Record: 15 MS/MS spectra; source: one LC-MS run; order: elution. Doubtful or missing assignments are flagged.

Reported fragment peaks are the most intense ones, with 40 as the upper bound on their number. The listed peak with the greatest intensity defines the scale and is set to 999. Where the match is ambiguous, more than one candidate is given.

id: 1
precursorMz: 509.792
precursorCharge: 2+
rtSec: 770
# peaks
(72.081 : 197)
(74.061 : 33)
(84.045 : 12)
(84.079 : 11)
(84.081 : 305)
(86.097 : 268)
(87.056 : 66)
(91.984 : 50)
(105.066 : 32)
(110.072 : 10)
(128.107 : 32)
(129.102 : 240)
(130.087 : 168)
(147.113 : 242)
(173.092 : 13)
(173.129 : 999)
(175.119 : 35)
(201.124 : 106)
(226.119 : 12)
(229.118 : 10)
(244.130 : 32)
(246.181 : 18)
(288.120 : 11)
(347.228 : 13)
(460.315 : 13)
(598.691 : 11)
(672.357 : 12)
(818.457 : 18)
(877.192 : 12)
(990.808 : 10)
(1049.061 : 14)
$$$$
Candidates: {"SIDKDLTVK": "likely, 75%"}
Annotated peaks:
- 173.129: a2
- 84.081: immonium K-17
- 86.097: immonium L/I
- 147.113: y1
- 129.102: y1-18
- 72.081: immonium V
- 130.087: y1-17
- 201.124: b2
- 74.061: immonium T
- 244.130: int. DK
- 818.457: y7
- 246.181: y2
- 347.228: y3
- 460.315: y4
- 672.357: b6
- 229.118: int. ID

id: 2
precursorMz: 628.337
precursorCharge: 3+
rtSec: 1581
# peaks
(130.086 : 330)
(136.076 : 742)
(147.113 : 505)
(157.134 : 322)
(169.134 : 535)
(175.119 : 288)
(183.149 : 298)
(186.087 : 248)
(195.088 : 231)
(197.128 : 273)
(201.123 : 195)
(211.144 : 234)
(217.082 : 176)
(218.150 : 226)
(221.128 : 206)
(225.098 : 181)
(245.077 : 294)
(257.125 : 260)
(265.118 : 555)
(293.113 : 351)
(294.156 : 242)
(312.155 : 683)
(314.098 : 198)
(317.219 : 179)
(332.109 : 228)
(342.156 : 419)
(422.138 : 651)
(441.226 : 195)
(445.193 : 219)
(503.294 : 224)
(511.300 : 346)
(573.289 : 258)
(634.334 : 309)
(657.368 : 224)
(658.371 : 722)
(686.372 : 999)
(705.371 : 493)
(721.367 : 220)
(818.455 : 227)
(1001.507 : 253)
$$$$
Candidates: {"KIDSELPVDEVFGHVAK": "near certain, 99%"}
Calculated monoisotopic mass: 1881.9836 Da
Annotated peaks:
- 686.372: b6
- 658.371: y6
- 312.155: int. PVD
- 147.113: y1
- 342.156: int. FGH
- 511.300: y5
- 130.086: y1-17
- 573.289: b5
- 1001.507: y9
- 294.156: int. GHV
- 332.109: int. DSE
- 218.150: y2
- 445.193: int. IDSE
- 314.098: int. DSE-18
- 201.123: y2-17
- 441.226: int. VFGH
- 317.219: y3

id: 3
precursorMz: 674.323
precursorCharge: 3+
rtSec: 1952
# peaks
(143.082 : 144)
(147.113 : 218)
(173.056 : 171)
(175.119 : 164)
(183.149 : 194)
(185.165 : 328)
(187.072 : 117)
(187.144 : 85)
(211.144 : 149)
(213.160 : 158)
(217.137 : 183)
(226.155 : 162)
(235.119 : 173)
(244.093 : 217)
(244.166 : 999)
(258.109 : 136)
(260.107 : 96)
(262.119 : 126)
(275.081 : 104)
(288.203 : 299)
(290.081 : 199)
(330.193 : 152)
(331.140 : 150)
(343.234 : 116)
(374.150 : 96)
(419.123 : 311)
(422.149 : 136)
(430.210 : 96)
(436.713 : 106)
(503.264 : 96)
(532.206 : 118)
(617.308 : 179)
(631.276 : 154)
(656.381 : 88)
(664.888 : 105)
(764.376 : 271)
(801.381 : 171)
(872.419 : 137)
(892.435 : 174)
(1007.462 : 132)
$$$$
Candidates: {"IVC(+57.02)EELGAAADGAFNC(+57.02)VPK": "near certain, 99%"}
Calculated monoisotopic mass: 2019.9394 Da
Annotated peaks:
- 244.166: y2
- 185.165: a2
- 419.123: int. C(+57.02)EE
- 764.376: y6
- 147.113: y1
- 244.093: int. ADG
- 290.081: int. C(+57.02)E
- 617.308: y5
- 892.435: y8
- 173.056: int. DG
- 801.381: b7
- 226.155: y2-18
- 213.160: b2
- 631.276: b5
- 143.082: int. AA
- 872.419: b8
- 422.149: int. FNC(+57.02)
- 258.109: int. AAD
- 1007.462: y9
- 262.119: int. FN
- 532.206: int. C(+57.02)EEL
- 187.072: int. AD
- 343.234: y3
- 275.081: int. NC(+57.02)
- 260.107: int. VC(+57.02)
- 374.150: int. NC(+57.02)V
- 503.264: y4

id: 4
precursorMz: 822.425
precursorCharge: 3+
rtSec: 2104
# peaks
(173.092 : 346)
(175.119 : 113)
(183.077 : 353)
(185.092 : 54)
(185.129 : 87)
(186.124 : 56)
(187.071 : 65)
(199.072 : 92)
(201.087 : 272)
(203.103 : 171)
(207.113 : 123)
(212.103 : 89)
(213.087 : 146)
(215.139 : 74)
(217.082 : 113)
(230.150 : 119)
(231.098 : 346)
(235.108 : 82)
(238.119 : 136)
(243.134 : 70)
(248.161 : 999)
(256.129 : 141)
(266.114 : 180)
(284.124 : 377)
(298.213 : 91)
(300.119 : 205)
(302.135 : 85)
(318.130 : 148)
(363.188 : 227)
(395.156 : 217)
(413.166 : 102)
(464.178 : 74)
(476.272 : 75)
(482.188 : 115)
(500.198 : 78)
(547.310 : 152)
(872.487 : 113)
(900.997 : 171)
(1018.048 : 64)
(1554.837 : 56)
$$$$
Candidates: {"EATESFGPGTIEYRPVAIALDTK": "very likely, 90%"}
Calculated monoisotopic mass: 2464.2486 Da
Annotated peaks:
- 248.161: y2
- 284.124: b3-18
- 183.077: b2-18
- 231.098: int. TE
- 173.092: a2
- 201.087: b2
- 363.188: y3
- 300.119: int. TES-18
- 203.103: int. TE-28
- 900.997: y17(2+)
- 547.310: y5
- 318.130: int. TES
- 213.087: int. TE-18
- 256.129: int. PGT
- 238.119: int. PGT-18
- 207.113: int. SF-28
- 230.150: y2-18
- 217.082: int. ES
- 872.487: y16(2+)
- 413.166: b4-18
- 199.072: int. ES-18
- 298.213: int. IAL
- 212.103: int. GPG
- 185.129: int. AI
- 302.135: b3
- 235.108: int. SF
- 500.198: b5-18
- 476.272: y4
- 215.139: int. TI
- 243.134: int. IE
- 1018.048: y19(2+)

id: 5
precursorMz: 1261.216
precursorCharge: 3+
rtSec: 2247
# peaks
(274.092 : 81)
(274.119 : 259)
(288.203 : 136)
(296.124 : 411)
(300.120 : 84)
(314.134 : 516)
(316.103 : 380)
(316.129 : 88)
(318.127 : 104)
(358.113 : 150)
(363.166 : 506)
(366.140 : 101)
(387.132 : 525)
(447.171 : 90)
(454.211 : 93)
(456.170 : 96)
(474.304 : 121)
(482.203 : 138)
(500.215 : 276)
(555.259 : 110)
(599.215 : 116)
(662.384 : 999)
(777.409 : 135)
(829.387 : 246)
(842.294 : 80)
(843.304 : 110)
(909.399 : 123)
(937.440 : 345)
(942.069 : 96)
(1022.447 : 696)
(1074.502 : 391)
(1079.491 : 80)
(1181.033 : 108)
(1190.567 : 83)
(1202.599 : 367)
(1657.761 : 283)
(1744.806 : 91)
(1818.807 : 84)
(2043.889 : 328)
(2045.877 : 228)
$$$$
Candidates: {"SQFPESWMWEDTTLPEC(+57.02)PDQDKHC(+57.02)DSTSVIR": "very likely, 90%"}
Calculated monoisotopic mass: 3780.6131 Da
Annotated peaks:
- 662.384: y6
- 1022.447: y17(2+)
- 387.132: int. PEC(+57.02)
- 314.134: int. PES
- 363.166: b3
- 296.124: int. PES-18
- 1074.502: y9
- 1202.599: y10
- 937.440: y8
- 2043.889: y17
- 1657.761: y14
- 500.215: int. PESW
- 274.119: int. SW
- 829.387: y14(2+)
- 288.203: y2
- 777.409: y7
- 909.399: y15(2+)
- 474.304: y4
- 599.215: int. PEC(+57.02)PD
- 318.127: int. WM
- 456.170: int. PDQD
- 447.171: int. MWE
- 316.129: int. WE

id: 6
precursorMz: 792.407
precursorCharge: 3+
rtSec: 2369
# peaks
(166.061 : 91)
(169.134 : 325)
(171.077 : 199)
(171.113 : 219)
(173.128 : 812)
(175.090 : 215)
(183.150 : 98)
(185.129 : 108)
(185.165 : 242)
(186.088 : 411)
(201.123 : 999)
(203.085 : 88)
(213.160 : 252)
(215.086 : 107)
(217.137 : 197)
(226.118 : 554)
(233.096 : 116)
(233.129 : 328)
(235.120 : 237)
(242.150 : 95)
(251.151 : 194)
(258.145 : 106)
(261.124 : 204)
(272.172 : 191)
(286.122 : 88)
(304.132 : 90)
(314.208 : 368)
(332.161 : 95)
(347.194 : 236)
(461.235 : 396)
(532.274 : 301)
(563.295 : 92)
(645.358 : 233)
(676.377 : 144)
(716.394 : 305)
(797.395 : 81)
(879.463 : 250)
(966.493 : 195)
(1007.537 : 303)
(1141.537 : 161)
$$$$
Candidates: {"LPHLTNPYAVAMTSYALANAEK": "very likely, 90%"}
Calculated monoisotopic mass: 2374.1991 Da
Annotated peaks:
- 461.235: y4
- 716.394: y7
- 1007.537: b9
- 532.274: y5
- 879.463: y8
- 347.194: y3
- 645.358: y6
- 966.493: y9
- 676.377: b6
- 258.145: y2-18
- 183.150: a2
- 242.150: int. AVA
- 332.161: int. PYA
- 563.295: int. PHLTN
- 304.132: int. AMT
- 286.122: int. AMT-18

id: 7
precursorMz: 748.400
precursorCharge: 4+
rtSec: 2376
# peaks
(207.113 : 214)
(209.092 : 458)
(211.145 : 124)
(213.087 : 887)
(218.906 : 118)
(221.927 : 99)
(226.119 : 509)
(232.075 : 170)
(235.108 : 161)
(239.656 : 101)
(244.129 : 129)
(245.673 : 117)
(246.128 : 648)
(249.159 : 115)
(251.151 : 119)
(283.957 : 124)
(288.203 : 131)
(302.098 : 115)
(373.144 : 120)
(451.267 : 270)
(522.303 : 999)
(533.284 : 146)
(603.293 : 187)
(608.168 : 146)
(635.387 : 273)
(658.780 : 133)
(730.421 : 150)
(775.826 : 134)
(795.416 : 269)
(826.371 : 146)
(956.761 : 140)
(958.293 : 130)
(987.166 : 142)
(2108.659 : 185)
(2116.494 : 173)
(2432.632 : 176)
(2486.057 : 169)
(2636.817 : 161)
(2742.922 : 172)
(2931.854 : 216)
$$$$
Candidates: {"(-17.03)-QGPVHTILLNPHVHLIGEDAAC(+57.02)IAYIR": "toss-up, 60%"}
Annotated peaks:
- 522.303: y4
- 635.387: y5
- 451.267: y3
- 795.416: y6
- 603.293: b6
- 288.203: y2
- 302.098: int. GED

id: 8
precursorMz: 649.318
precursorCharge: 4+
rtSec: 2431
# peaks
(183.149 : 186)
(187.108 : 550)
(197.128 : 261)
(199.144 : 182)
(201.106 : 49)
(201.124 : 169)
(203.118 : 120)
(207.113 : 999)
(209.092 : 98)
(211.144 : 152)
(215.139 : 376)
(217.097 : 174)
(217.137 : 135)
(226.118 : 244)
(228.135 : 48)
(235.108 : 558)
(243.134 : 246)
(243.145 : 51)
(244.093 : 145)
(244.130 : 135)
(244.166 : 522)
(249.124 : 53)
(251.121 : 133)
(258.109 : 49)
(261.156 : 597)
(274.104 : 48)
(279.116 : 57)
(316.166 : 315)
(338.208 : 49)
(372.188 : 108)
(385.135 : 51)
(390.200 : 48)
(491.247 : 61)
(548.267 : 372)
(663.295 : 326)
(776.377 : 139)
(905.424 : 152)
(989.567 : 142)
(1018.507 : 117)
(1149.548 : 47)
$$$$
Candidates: {"FSVVDQEKIDHFMLELDGTENK": "very likely, 90%"}
Calculated monoisotopic mass: 2593.2370 Da
Annotated peaks:
- 207.113: a2
- 261.156: y2
- 235.108: b2
- 187.108: int. SV
- 215.139: int. LE-28
- 548.267: b5
- 663.295: y6
- 316.166: b3-18
- 243.134: int. LE
- 199.144: int. VV
- 217.097: b2-18
- 905.424: y8
- 244.093: int. DQ
- 776.377: y7
- 244.130: y2-17
- 251.121: int. FM-28
- 1018.507: y9
- 372.188: y3-18
- 491.247: y4
- 279.116: int. FM
- 243.145: y2-18
- 258.109: int. QE
- 390.200: y3
- 274.104: int. DGT
- 1149.548: y10

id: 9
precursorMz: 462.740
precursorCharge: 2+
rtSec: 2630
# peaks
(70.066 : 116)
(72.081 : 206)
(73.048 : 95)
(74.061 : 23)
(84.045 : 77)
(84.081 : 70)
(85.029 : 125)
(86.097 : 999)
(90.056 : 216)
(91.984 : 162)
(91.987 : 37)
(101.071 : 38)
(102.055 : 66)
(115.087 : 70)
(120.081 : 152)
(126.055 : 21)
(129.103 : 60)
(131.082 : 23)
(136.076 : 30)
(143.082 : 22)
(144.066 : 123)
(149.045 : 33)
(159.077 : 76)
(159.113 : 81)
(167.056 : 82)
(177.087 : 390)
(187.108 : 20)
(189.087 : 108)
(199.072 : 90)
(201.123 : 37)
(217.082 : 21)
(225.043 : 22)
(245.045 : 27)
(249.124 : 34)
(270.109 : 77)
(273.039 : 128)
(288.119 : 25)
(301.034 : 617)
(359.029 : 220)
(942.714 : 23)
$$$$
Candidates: {"DTAVTFLSA": "toss-up, 55%"}
Annotated peaks:
- 86.097: immonium L/I
- 177.087: y2
- 90.056: y1
- 72.081: immonium V
- 120.081: immonium F
- 189.087: a2
- 199.072: b2-18
- 270.109: b3-18
- 159.077: y2-18
- 201.123: int. VT
- 249.124: int. TF
- 288.119: b3
- 74.061: immonium T
- 217.082: b2

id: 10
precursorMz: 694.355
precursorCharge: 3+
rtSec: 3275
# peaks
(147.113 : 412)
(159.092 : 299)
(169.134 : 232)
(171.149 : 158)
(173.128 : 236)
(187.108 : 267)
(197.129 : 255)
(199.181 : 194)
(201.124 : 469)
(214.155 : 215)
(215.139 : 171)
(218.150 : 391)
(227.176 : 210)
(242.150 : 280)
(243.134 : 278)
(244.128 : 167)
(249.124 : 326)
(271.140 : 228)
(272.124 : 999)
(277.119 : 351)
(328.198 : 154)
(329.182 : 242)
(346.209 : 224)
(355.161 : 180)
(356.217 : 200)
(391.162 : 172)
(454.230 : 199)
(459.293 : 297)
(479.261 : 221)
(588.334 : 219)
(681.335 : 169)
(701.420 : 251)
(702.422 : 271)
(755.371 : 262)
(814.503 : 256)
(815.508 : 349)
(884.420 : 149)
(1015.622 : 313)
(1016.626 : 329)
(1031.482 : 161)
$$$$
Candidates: {"QIVWNGPVGVFEFENFAK": "very likely, 90%"}
Calculated monoisotopic mass: 2080.0418 Da
Annotated peaks:
- 201.124: y2-17
- 147.113: y1
- 218.150: y2
- 159.092: immonium W
- 242.150: b2
- 755.371: y6
- 479.261: y4
- 214.155: a2
- 391.162: int. FEN
- 681.335: b6-17
- 1031.482: y8
- 884.420: y7
Apparently also in the isolation window: GDVVSILLELQAK, charge 2, m/z 692.91; its peaks: b3 272.124, y3 346.209, y4 459.293, y5 588.334, y6 701.420, y7 814.503

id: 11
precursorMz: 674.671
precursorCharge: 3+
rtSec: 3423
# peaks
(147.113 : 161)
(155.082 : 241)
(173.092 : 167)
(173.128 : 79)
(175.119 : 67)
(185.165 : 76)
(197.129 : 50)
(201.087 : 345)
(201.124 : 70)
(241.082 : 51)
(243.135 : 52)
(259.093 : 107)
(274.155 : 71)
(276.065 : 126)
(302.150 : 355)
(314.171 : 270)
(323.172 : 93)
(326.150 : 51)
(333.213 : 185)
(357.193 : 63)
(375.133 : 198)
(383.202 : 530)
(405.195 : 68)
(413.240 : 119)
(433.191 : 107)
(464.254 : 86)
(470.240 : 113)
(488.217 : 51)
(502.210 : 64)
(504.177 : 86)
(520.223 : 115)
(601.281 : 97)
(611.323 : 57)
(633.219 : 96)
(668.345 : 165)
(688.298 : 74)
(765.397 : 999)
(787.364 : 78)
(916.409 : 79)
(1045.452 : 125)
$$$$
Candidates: {"DIALMDEQEREEFIRK": "very likely, 90%"}
Calculated monoisotopic mass: 2020.9888 Da
Annotated peaks:
- 147.113: y1
- 1045.452: b9
- 413.240: b4
- 601.281: b10(2+)
- 916.409: b8
- 201.124: a2

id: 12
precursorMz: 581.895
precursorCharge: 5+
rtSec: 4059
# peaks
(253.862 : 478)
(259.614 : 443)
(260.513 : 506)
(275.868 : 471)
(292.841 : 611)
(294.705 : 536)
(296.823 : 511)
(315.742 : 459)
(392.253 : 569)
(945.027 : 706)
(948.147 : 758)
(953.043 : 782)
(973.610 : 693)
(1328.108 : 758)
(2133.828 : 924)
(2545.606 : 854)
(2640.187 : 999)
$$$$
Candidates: unidentified

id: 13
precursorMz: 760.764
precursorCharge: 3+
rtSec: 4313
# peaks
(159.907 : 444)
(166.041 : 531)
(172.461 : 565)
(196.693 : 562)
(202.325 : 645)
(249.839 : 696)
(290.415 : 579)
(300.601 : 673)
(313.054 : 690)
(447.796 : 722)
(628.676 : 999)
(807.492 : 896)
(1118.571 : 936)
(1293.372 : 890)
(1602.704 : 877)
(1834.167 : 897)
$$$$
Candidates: unassigned

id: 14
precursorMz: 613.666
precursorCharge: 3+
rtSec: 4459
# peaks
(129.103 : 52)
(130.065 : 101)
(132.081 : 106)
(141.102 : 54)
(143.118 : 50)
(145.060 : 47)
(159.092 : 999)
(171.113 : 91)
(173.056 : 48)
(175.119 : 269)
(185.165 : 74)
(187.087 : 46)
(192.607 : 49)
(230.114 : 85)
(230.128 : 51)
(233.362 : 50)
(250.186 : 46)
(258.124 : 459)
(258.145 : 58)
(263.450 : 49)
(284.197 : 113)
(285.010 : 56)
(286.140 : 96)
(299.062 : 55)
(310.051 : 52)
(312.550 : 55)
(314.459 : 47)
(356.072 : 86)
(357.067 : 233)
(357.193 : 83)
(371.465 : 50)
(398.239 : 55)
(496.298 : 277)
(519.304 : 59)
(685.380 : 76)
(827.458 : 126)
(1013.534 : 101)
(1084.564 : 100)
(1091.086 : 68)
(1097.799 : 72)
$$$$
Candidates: {"DGLWAVLAWMSILAHR": "very likely, 90%"}
Calculated monoisotopic mass: 1837.9661 Da
Annotated peaks:
- 159.092: immonium W
- 258.124: int. WA
- 496.298: y4
- 175.119: y1
- 827.458: y7
- 284.197: int. AVL
- 1013.534: y8
- 1084.564: y9
- 286.140: b3
- 171.113: int. GL
- 357.193: int. GLW
- 258.145: a3
- 230.128: int. WA-28
- 143.118: int. GL-28
- 173.056: b2
- 145.060: a2

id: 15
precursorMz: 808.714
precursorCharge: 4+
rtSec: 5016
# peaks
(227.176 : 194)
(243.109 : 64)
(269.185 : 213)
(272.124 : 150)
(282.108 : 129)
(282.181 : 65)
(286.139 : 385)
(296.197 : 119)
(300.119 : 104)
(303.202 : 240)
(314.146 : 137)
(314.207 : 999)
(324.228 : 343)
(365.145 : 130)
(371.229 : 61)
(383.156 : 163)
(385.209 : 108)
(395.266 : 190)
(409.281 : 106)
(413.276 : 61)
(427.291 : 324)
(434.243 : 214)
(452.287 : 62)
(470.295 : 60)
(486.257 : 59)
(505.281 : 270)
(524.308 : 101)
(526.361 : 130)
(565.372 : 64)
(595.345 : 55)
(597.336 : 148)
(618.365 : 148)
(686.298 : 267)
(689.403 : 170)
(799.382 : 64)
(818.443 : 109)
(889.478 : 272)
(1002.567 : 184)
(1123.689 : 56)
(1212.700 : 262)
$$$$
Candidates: {"SLILVGLAQNLPDSTLGDLVPLIAEALAMGVK": "very likely, 90%"}
Calculated monoisotopic mass: 3230.8200 Da
Annotated peaks:
- 314.207: b3
- 286.139: int. LGD
- 324.228: int. PLI
- 427.291: b4
- 889.478: y9
- 505.281: y5
- 1212.700: y12
- 303.202: y3
- 434.243: y4
- 227.176: int. LI
- 395.266: int. PLIA
- 1002.567: y10
- 689.403: y7
- 272.124: int. AEA
- 618.365: y6
- 314.146: int. AQN
- 526.361: b5
- 282.108: int. PDS-18
- 296.197: b3-18
- 818.443: y8
- 385.209: int. GDLV
- 409.281: b4-18
- 300.119: int. PDS
- 524.308: int. PLIAE
- 565.372: b6-18
- 243.109: int. QN
- 595.345: int. PLIAEA

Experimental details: The protease here was trypsin. The peptide ions were fragmented by HCD; the mass spectrometer was Q Exactive.